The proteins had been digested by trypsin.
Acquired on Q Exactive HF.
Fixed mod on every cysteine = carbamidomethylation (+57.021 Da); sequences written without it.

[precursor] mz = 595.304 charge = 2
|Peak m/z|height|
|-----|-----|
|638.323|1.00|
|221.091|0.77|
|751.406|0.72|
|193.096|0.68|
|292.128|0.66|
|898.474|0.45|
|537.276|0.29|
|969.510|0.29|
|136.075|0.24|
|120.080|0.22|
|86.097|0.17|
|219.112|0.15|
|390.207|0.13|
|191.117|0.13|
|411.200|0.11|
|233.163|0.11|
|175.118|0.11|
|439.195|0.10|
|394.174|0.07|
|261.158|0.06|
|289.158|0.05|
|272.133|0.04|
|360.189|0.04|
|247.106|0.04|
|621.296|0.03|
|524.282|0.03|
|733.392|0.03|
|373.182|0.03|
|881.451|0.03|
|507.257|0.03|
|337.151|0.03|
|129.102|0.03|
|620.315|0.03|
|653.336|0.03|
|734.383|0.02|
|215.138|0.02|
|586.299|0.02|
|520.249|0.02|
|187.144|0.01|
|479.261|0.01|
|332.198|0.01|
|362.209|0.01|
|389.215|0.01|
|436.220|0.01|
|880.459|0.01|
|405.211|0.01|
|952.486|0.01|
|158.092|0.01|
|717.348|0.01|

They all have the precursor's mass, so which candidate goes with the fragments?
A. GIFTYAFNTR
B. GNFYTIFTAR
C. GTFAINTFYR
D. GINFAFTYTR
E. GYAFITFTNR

Answer E: GYAFITFTNR. b and y ions with a match: 4 for A, 1 for B, 2 for C, 1 for D and 11 for E.

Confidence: 99%
Interpreted peaks:
* 86.097 = L/I immonium
* 120.080 = F immonium
* 136.075 = Y immonium
* 158.092 = y1-NH3
* 175.118 = y1
* 187.144 = int. IT-CO
* 191.117 = int. AF-CO
* 193.096 = a2
* 215.138 = int. IT
* 219.112 = int. AF
* 221.091 = b2
* 233.163 = int. FI-CO
* 261.158 = int. FI
* 272.133 = y2-NH3
* 289.158 = y2
* 292.128 = b3
* 332.198 = int. AFI
* 362.209 = int. FIT
* 373.182 = y3-NH3
* 390.207 = y3
* 411.200 = a4
* 439.195 = b4
* 520.249 = y4-NH3
* 537.276 = y4
* 586.299 = precursor-H2O(2+)
* 620.315 = y5-H2O
* 621.296 = y5-NH3
* 638.323 = y5
* 733.392 = y6-H2O
* 734.383 = y6-NH3
* 751.406 = y6
* 880.459 = y7-H2O
* 881.451 = y7-NH3
* 898.474 = y7
* 952.486 = y8-NH3
* 969.510 = y8